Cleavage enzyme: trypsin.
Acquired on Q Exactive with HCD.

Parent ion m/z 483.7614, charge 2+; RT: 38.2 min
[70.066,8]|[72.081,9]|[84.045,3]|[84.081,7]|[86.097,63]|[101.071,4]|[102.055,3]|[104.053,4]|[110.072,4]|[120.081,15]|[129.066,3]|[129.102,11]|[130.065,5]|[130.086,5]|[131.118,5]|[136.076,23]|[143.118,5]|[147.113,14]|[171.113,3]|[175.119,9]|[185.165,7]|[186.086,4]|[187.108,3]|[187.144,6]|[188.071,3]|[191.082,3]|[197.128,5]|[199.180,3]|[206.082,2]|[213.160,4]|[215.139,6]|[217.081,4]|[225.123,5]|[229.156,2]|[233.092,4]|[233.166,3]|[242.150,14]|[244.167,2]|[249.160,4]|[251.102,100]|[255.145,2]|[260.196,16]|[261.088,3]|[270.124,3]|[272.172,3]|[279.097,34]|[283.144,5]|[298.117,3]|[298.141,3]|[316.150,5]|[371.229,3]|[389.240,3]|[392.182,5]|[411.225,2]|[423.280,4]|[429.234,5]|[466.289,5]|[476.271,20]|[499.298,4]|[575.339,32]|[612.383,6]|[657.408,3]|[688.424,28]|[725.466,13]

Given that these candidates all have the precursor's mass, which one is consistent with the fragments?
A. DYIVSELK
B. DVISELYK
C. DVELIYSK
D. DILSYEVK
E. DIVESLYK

It's A: DYIVSELK. Per candidate, the matched b and y ions number 8 for A, 1 for B, 1 for C, 2 for D and 1 for E.

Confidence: high, 99%
Peak assignments: 251.102 is a2, 86.097 is imm(L/I), 279.097 is b2, 575.339 is y5, 688.424 is y6, 136.076 is imm(Y), 476.271 is y4, 260.196 is y2, 147.113 is y1, 129.102 is y1-H2O, 72.081 is imm(V), 84.081 is imm(K-NH3), 185.165 is int(IV-CO), 392.182 is b3, 316.150 is int(VSE), 130.086 is y1-NH3, 429.234 is int(IVSE), 213.160 is int(IV), 217.081 is int(SE), 102.055 is imm(E), 298.141 is int(VSE-H2O), 371.229 is y3-H2O, 389.240 is y3, 84.045 is imm(E-H2O), 261.088 is b2-H2O, 187.108 is int(VS)